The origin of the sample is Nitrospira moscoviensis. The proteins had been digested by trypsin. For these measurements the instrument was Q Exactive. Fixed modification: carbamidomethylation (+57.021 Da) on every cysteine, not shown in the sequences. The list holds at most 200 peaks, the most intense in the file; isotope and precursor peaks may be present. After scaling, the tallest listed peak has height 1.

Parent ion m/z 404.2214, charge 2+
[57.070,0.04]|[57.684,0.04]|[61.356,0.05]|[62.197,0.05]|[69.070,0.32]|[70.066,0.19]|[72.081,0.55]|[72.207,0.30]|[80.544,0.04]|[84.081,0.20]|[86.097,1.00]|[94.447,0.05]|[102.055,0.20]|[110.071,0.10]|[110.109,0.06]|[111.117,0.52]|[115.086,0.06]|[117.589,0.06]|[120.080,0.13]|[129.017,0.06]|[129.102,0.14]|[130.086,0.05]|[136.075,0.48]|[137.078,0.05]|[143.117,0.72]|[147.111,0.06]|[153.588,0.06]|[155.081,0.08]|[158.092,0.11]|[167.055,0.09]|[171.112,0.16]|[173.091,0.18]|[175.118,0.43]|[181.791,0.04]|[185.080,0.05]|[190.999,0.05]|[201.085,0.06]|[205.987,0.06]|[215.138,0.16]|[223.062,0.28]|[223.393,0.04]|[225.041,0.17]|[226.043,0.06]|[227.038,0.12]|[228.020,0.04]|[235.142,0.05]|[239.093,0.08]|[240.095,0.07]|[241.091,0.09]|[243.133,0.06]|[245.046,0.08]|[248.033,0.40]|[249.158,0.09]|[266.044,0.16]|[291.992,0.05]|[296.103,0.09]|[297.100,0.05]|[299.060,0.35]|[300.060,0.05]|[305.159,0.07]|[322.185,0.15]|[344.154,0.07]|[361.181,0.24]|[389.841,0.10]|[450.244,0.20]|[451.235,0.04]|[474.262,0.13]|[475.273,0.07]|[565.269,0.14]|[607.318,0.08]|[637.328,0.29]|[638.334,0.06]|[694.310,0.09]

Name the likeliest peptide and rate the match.
AVYLGER, probability 95%

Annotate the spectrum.
- y1, 175.118
- y3, 361.181
- y4, 474.262
- y5, 637.328
- b2, 171.112
- y1-NH3, 158.092
- y3-NH3, 344.154
- a2, 143.117
- immonium V, 72.081
- immonium L/I, 86.097
- immonium E, 102.055
- immonium Y, 136.075
- immonium Y isotope, 137.078
- y5 isotope, 638.334

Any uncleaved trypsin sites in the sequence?
Zero.

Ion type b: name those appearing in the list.
b2.